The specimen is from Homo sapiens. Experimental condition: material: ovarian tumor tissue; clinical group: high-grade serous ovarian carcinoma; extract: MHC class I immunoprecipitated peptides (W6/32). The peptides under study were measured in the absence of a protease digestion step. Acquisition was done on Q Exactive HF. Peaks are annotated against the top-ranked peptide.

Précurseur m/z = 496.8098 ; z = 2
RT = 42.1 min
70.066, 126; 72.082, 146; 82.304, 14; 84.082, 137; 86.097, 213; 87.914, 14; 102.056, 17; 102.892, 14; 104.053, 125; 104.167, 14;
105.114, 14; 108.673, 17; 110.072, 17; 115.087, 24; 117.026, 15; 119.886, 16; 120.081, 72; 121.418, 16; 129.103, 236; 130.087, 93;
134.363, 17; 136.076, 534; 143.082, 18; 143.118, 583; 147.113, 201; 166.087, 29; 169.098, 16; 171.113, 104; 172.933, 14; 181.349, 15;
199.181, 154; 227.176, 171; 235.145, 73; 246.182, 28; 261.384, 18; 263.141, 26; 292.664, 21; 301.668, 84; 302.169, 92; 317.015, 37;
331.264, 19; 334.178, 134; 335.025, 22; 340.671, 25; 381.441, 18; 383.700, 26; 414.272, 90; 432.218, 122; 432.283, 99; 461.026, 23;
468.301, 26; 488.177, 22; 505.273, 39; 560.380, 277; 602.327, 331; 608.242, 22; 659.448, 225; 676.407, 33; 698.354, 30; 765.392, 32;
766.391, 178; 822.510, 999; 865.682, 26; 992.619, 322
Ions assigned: 72.082 V immonium | 84.082 K-NH3 immonium | 86.097 L/I immonium | 129.103 y1-H2O | 130.087 y1-NH3 | 136.076 Y immonium | 143.118 a2 | 147.113 y1 | 171.113 b2 | 235.145 internal YV-CO | 246.182 y2 | 263.141 internal YV | 334.178 b3 | 414.272 y4-H2O | 432.283 y4 | 468.301 y8^2 | 560.380 y5 | 659.448 y6 | 822.510 y7 | 992.619 precursor
Peptide call: GIYVKSVVK - 0.99
Elemental formula: C47H81N11O12
Precursor error: -1.6 ppm
Matched intensity: 68%
From protein: Afadin (AFDN, P55196)
Location: 1034-1042
Taxon: Homo sapiens
Observed mass: 991.605 Da